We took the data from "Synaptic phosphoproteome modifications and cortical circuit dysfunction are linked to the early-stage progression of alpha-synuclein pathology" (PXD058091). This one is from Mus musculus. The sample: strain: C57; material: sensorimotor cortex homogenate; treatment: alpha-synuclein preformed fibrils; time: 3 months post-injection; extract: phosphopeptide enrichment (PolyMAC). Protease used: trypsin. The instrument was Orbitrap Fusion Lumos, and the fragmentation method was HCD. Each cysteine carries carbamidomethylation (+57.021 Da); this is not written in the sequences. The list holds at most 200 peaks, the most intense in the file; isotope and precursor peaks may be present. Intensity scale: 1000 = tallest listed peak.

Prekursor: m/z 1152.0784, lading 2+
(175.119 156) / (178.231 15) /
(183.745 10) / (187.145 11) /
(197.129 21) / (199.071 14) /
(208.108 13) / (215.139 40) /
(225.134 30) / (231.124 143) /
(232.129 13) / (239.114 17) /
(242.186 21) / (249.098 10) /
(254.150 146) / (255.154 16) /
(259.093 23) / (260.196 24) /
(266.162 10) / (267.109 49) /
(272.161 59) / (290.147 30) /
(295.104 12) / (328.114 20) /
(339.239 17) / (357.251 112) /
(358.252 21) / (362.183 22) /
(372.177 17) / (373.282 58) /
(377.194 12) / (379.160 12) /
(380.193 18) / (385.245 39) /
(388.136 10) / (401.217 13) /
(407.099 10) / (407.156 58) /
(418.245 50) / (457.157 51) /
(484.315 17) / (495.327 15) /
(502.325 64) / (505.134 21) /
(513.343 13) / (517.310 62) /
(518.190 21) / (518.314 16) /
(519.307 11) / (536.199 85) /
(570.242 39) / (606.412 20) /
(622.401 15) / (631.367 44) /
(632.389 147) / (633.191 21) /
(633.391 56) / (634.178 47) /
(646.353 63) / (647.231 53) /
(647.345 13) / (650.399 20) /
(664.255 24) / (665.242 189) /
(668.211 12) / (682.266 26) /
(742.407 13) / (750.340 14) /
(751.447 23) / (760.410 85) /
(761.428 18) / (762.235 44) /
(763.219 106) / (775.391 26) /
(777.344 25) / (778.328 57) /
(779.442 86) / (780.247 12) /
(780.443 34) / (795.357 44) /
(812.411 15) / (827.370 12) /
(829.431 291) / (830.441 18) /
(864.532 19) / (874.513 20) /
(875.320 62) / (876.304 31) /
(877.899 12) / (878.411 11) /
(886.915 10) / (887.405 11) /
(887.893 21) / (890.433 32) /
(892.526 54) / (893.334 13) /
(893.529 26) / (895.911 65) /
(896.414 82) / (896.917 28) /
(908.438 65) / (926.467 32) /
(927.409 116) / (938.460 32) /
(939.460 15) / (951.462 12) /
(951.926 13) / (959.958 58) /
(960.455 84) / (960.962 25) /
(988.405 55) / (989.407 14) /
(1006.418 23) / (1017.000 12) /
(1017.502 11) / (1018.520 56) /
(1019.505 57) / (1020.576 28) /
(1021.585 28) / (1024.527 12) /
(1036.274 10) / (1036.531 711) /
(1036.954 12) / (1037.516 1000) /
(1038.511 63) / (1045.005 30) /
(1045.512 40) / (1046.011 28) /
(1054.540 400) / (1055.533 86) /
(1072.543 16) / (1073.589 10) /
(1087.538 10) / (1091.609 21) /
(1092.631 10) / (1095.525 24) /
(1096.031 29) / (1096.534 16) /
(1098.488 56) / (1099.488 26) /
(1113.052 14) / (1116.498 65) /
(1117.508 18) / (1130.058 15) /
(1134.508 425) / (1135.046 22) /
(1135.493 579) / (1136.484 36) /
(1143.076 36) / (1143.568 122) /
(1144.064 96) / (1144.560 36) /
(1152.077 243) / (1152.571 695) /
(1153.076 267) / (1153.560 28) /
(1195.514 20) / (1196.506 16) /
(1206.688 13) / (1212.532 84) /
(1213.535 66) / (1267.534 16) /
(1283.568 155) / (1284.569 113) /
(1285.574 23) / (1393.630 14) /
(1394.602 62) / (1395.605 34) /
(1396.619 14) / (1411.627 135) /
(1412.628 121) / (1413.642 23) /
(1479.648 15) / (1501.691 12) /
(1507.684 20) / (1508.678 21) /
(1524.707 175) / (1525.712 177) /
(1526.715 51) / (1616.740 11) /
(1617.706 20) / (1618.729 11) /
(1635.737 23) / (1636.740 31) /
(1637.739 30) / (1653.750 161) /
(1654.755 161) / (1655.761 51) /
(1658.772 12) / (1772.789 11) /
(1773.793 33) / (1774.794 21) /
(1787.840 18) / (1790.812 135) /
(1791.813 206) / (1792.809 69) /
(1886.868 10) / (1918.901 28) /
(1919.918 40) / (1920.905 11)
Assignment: LTGIKHELQANCYEEVKDR - very strong
Mods: only the fixed ones | Chemical formula: C98H159N29O33S | Mass error: +2.0 ppm | Protein's organism: Mus musculus | Measured neutral mass: 2302.142 Da | Order taken from the database: none
Fragment assignments: 175.119 y1, 290.147 y2, 418.245 y3, 517.310 y4, 646.353 y5, 775.391 y6, 938.460 y7, 1098.488 y8, 1212.532 y9, 1283.568 y10, 1411.627 y11, 1524.707 y12, 1653.750 y13, 1790.812 y14, 895.911 y14(2+), 1918.901 y15, 959.958 y15(2+), 1045.005 y17(2+), 1095.525 y18(2+), 215.139 b2, 272.161 b3, 385.245 b4, 513.343 b5, 650.399 b6, 779.442 b7, 892.526 b8, 1020.576 b9, 401.217 y3-17, 1195.514 y9-17, 1393.630 y11-18, 1394.602 y11-17, 1507.684 y12-17, 1635.737 y13-18, 1636.740 y13-17, 1772.789 y14-18, 1773.793 y14-17, 887.405 y14-17(2+), 197.129 b2-18, 254.150 b3-18, 495.327 b5-18, 632.389 b6-18, 761.428 b7-18, 874.513 b8-18, 187.145 a2, 357.251 a4, 622.401 a6, 751.447 a7, 864.532 a8, 1143.076 p-18(2+), 1143.568 p-17(2+), 1152.077 p(2+), 362.183 int(HEL-18), 380.193 int(HEL), 255.154 b3-18 M+1, 358.252 a4 M+1, 518.314 y4 M+1, 633.391 b6-18 M+1, 780.443 b7 M+1, 893.529 b8 M+1, 896.414 y14(2+) M+1, 896.917 y14(2+) M+2, 939.460 y7 M+1, 960.455 y15(2+) M+1, 960.962 y15(2+) M+2, 1021.585 b9 M+1, 1045.512 y17(2+) M+1, 1046.011 y17(2+) M+2, 1096.031 y18(2+) M+1, 1096.534 y18(2+) M+2, 1099.488 y8 M+1, 1144.064 p-17(2+) M+1, 1144.560 p-17(2+) M+2, 1213.535 y9 M+1, 1284.569 y10 M+1, 1285.574 y10 M+2, 1395.605 y11-17 M+1, 1396.619 y11-17 M+2, 1412.628 y11 M+1, 1413.642 y11 M+2, 1508.678 y12-17 M+1, 1525.712 y12 M+1, 1526.715 y12 M+2, 1637.739 y13-17 M+1, 1654.755 y13 M+1, 1655.761 y13 M+2, 1774.794 y14-17 M+1, 1791.813 y14 M+1, 1792.809 y14 M+2, 1919.918 y15 M+1